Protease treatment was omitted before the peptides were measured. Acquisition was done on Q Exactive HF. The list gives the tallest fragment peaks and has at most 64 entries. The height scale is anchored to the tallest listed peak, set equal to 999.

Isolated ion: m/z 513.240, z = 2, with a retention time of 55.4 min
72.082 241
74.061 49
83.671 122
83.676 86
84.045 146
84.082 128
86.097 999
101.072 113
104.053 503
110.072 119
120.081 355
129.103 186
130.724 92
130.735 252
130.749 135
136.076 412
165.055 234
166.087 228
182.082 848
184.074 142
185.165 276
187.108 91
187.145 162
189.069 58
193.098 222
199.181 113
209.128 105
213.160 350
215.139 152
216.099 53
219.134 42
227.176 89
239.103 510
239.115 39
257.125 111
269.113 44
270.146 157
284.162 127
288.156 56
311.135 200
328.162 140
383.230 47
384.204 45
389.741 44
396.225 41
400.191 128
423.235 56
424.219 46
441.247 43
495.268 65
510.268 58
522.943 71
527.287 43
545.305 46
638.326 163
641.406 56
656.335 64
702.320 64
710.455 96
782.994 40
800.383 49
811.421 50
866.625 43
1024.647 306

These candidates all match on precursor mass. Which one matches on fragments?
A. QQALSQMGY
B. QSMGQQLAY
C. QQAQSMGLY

Choose A, QQALSQMGY.

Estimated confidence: confident
Ion assignments:
  84.045 immonium Q-NH3
  86.097 immonium L/I
  101.072 a1
  104.053 immonium M
  136.076 immonium Y
  182.082 y1
  189.069 MG internal
  216.099 SQ internal
  239.103 y2
  239.115 b2-H2O
  257.125 b2
  311.135 b3-NH3
  328.162 b3
  423.235 b4-H2O
  424.219 b4-NH3
  441.247 b4
  510.268 b5-H2O
  638.326 b6-H2O
  656.335 b6